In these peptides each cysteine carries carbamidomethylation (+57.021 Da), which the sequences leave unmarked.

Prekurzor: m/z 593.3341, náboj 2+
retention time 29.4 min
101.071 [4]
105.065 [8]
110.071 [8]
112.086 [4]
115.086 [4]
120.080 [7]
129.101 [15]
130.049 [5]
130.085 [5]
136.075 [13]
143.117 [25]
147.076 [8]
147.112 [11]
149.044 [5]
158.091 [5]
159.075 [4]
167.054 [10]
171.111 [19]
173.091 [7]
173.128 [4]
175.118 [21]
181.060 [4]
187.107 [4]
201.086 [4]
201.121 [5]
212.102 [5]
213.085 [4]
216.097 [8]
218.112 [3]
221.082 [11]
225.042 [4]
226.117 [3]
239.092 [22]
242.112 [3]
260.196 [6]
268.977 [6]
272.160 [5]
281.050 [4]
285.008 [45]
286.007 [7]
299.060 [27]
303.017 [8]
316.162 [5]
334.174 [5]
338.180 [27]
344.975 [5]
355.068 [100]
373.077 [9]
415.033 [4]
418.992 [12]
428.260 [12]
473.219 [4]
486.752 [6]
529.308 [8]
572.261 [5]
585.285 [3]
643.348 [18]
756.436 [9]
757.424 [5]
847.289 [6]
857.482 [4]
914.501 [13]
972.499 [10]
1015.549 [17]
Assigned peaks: 175.118 y1, 428.260 y4, 529.308 y5, 643.348 y6, 756.436 y7, 857.482 y8, 914.501 y9, 1015.549 y10, 171.111 b2, 272.160 b3, 158.091 y1-NH3, 143.117 a2, 112.086 immonium R-NH3
Suggested sequence: AVTGTLNTPVGR
Confidence: 99%
Next best: -
PTMs: none | Molecular formula: C50H88N16O17 | Monoisotopic mass: 1184.6513 Da | Precursor error: +1.9 ppm | Stretches of unproven order: A1-V2, P9-G11

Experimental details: Cleaved with trypsin. Spectra were acquired on Q Exactive HF-X.